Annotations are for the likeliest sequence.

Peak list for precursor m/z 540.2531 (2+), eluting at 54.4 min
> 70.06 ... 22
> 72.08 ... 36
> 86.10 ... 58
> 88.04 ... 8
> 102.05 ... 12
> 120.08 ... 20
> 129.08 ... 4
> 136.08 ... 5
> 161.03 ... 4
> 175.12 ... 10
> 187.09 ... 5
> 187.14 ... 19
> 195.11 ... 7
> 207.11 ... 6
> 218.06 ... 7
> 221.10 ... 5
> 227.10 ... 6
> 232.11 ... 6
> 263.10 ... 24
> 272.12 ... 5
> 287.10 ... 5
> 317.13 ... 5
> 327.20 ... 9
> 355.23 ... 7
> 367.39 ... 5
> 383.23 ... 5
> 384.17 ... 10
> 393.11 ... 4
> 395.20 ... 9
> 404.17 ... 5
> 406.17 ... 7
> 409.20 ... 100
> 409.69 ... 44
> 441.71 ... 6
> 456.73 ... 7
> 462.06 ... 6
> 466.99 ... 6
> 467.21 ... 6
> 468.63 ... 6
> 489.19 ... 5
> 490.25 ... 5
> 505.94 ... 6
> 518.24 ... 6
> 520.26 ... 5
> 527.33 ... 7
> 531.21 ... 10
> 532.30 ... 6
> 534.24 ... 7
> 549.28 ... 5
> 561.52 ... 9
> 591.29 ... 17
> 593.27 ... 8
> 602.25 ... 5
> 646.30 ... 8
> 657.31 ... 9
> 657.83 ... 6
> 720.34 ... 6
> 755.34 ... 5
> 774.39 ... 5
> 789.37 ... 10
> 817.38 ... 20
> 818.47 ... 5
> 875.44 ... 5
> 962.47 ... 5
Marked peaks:
70.06  imm. P
72.08  imm. V
88.04  imm. D
102.05  imm. E
120.08  imm. F
175.12  y1
263.10  b2
409.20  y7(2+)
489.19  b4
520.26  y4
591.29  y5
720.34  y6
817.38  y7
Assignment: FDPEAMVDR (90%)
Molecular formula: C46H70N12O16S | Precursor error: +15.1 ppm | Matched intensity: 40% | Protein: Signal recognition particle receptor FtsY (ftsY, I3R0W3) | Order not shown by the fragments: F1-D2, M6-D8

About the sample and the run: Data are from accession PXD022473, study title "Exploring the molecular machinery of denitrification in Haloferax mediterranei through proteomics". Taxon: Haloferax mediterranei ATCC 33500. Enzyme used for proteolysis: trypsin. Frag. method: CID.